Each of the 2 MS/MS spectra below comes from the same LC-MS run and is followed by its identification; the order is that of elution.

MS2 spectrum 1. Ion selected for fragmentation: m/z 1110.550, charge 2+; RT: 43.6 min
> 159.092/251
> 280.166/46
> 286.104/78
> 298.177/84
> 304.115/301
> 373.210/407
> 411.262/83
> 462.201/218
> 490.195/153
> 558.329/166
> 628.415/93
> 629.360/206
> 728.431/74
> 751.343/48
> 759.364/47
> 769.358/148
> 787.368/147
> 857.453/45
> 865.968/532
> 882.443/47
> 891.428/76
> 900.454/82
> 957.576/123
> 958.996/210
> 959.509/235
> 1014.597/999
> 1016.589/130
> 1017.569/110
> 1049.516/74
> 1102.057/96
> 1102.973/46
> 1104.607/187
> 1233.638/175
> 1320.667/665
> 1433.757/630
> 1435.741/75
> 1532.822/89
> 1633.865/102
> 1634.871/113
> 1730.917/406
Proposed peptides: {"TSDWPTVLSESSTTVAGKPEK": "probable, 90%"}
Ions assigned:
1320.667,y13
1433.757,y14
865.968,y17++
373.210,y3
1730.917,y17
304.115,b3
159.092,Imm-W
462.201,a4
958.996,y18++
629.360,y6
1104.607,y11
1233.638,y12
558.329,y5
490.195,b4
769.358,b7-H2O
787.368,b7
1634.871,y16 isotope
1017.569,y10
1633.865,y16
1102.057,precursor-NH3++
1532.822,y15
298.177,int PTV
411.262,int PTVL
900.454,b8
286.104,b3-H2O
728.431,y7
882.443,b8-H2O
280.166,int PTV-H2O
857.453,y17-NH3++

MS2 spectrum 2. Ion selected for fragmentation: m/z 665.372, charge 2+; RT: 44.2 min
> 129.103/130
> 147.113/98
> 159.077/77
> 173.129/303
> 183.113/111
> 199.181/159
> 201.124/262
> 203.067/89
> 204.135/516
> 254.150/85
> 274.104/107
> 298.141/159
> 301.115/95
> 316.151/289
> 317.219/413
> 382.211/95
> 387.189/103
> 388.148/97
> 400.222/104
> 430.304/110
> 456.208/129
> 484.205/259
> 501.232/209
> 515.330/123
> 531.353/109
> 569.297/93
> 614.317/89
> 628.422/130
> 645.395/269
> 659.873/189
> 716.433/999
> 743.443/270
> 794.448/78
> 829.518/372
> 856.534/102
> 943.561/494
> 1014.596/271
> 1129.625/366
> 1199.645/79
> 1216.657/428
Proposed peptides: {"ISDANLANTIIGK": "confident, 99%"}
Ions assigned:
716.433,y7
204.135,y2
943.561,y9
1216.657,y12
317.219,y3
829.518,y8
1129.625,y11
173.129,a2
316.151,b3
1014.596,y10
645.395,y6
201.124,b2
484.205,b5-NH3
501.232,b5
298.141,b3-H2O
129.103,y1-H2O
183.113,b2-H2O
430.304,y4
531.353,y5
274.104,int SDA
400.222,int LANT
387.189,b4
147.113,y1
388.148,int SDAN
301.115,int DAN
614.317,b6
203.067,int SD

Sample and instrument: Organism(s): Homo sapiens. Fragment ions were generated by HCD.